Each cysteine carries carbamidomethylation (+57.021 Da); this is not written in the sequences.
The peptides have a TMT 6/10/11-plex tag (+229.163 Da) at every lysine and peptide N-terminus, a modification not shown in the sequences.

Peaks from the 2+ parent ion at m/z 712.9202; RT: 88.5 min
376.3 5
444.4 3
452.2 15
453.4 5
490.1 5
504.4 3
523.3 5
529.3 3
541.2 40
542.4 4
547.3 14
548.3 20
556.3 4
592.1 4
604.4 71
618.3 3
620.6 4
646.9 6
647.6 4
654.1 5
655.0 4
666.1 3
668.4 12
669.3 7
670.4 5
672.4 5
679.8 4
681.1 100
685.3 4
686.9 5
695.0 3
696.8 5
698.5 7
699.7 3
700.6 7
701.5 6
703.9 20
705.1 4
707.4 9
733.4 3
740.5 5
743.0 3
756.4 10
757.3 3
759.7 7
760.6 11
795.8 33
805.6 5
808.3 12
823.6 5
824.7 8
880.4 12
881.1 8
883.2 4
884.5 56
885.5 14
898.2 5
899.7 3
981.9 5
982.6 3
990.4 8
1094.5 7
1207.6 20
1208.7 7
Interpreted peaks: 541.2 is y5, 740.5 is y7, 685.3 is b4, 756.4 is b5, 884.5 is b6, 1094.5 is b8, 1207.6 is b9, 668.4 is b4-NH3, 703.9 is precursor-H2O(2+), 542.4 is y5 M+1, 757.3 is b5 M+1, 885.5 is b6 M+1, 1208.7 is b9 M+1
Possible sequences:
- QVEVAQPLLQA [confident, 99%]
Modifications: only the fixed ones
Elemental formula: C61[13C]4H110N15[15N]O19
Theoretical neutral mass: 1423.8238 Da
Matched intensity: 29%
Backbone bonds with an ion: 5 of 10
From protein: Ectonucleotide pyrophosphatase/phosphodiesterase family member 5 (Enpp5, Q9EQG7)
Location: 467-477
Observed mass: 1423.826 Da
Order not fixed by the main ion series: Q1-V4, P7-L8, Q10-A11

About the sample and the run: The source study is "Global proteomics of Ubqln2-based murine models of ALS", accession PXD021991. The study's record names Homo sapiens and Mus musculus. Recorded for this sample: material: hippocampus; tmt channels: Ubqln2 knockout and wild type littermates mixed; method: TMT10-plex SPS-MS3, Orbitrap Fusion; fraction: 2. The sample was digested using trypsin. Fragment ions were generated by CID. MS2 resolution: low (0.5 m/z tolerance).